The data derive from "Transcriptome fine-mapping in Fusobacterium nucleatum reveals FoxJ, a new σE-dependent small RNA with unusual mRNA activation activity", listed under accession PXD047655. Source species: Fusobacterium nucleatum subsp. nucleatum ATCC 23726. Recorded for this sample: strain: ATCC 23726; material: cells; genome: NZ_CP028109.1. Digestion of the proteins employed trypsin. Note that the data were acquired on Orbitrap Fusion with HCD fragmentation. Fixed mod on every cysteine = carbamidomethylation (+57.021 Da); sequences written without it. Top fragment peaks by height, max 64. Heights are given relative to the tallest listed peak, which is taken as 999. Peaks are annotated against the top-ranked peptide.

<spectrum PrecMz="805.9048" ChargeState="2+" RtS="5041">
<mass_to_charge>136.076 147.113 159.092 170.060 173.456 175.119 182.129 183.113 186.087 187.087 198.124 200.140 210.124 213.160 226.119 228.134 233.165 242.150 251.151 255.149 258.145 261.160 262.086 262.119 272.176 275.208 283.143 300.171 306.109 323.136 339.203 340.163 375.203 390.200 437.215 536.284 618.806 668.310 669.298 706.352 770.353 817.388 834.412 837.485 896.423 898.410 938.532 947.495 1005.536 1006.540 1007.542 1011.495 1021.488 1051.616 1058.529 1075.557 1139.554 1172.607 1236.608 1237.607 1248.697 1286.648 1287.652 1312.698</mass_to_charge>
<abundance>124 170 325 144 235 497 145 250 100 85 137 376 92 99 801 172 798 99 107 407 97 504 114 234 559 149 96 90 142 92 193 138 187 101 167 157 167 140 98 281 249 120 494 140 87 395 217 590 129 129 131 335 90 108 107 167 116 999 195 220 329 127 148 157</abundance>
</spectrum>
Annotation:
ion	m/z
y1 +R	175.119
y3 +FD	437.215
y4 +V	536.284
y6 +SM(ox)	770.353
y7 +Q	898.410
y8 +I	1011.495
y9 +Q	1139.554
y10 +P	1236.608
y10 2+	618.806
b2 +IF	261.160
b3 +N	375.203
y6-CH4SO	706.352
y7-CH4SO	834.412
y8-CH4SO	947.495
y9-CH4SO	1075.557
y10-CH4SO	1172.607
y11-CH4SO	1286.648
a2	233.165
int. PQI	339.203
int. NPQ	340.163
y10 isotope	1237.607
y11-CH4SO isotope	1287.652
Top hit: IFNPQIQSM(ox)VFDR
Confidence: 99%
Alternative assignments: none in contention
PTMs: oxidation on M9
Molecular formula: C72H111N19O21S
Calculated mass: 1609.7923 Da
Mass error: +1.7 ppm
Share of listed intensity explained: 49%
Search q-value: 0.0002
From protein: Aspartate--tRNA ligase (aspS, Q8RGJ4)
Location: 495-507
Measured neutral mass: 1609.795 Da
Residues whose order the peaks leave open: I1-F2, S8-M9, F11-D12